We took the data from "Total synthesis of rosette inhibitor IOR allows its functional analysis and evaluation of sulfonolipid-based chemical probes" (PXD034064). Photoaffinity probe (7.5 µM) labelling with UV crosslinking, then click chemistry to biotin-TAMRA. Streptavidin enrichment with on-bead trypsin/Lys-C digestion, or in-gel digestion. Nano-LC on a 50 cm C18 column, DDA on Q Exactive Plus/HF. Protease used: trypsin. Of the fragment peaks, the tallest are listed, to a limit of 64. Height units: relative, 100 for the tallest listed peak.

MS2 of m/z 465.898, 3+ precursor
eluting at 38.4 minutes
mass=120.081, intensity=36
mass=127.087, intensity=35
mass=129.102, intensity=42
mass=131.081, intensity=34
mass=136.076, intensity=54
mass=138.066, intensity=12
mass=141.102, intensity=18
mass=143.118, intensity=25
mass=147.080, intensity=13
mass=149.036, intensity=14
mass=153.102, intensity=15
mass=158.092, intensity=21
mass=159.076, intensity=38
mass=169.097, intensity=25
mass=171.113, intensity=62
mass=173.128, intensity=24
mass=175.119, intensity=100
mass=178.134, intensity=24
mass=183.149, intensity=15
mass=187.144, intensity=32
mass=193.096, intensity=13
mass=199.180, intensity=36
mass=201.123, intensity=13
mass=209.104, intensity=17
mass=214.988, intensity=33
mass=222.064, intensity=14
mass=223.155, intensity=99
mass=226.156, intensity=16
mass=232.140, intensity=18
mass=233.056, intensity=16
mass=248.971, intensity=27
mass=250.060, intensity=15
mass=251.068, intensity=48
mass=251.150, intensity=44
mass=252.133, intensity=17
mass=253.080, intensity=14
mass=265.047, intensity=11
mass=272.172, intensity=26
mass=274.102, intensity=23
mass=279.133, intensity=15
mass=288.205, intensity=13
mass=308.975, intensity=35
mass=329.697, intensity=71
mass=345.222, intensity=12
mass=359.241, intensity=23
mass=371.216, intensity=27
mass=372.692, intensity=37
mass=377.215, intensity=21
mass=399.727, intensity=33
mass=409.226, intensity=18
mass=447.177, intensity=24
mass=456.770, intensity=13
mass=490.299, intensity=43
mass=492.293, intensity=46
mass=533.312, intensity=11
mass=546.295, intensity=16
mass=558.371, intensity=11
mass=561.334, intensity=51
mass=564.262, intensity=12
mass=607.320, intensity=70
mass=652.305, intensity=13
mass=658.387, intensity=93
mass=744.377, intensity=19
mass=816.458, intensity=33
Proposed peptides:
1. HIGTGDAHDFLGR (prob. 99%)
Elemental formula: C60H90N20O19
Calculated monoisotopic mass: 1394.6691 Da
Share of listed intensity explained: 29%
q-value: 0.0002
Residues whose order the peaks leave open: H1-I2, G3-A7
Annotated peaks: 120.08 [imm. F]; 158.09 [y1-17]; 175.12 [y1]; 223.16 [a2]; 232.14 [y2]; 251.15 [b2]; 274.10 [internal TGD]; 345.22 [y3]; 372.69 [y6^2]; 492.29 [y4]; 564.26 [y11-18^2]; 607.32 [y5]; 652.31 [b7]; 744.38 [y6]